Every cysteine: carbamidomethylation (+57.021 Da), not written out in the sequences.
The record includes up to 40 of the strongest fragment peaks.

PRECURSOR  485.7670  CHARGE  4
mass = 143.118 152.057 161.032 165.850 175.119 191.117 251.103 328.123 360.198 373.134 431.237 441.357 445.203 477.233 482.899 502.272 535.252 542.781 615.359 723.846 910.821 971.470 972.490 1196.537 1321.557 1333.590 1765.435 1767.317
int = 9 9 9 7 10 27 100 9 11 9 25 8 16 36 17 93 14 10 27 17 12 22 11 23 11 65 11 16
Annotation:
* 502.272 = y5
* 477.233 = b10-H2O++
* 615.359 = y6
* 431.237 = y4
* 971.470 = b10
* 360.198 = y3
* 175.119 = y1
* 542.781 = b11++
Peptide candidates:
1. DAHHPAALTGIQILAAANR, fairly high, 90%
Modifications: none; Mass error: +0.1 ppm; Backbone bonds with an ion: 7 of 18; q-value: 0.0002; From protein: Uncharacterized protein F13E9.13, mitochondrial (F13E9.13, Q1NZ26); Location: 94-112; Protein's organism: Caenorhabditis elegans; Neutral mass: 1939.039 Da; Order not shown by the fragments: D1-G10, Q12-I13, A17-N18

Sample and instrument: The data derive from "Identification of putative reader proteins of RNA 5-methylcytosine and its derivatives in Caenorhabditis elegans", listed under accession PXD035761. The sample analysed here came from Caenorhabditis elegans. Experimental condition: material: whole worm lysate, RNA bait pulldown; time: gravid adult; medium: NGM plates with E. coli HB101. Proteolysis was carried out with trypsin. Spectrometer: Q Exactive. Charge deconvolution was applied to those fragments whose charge was readable.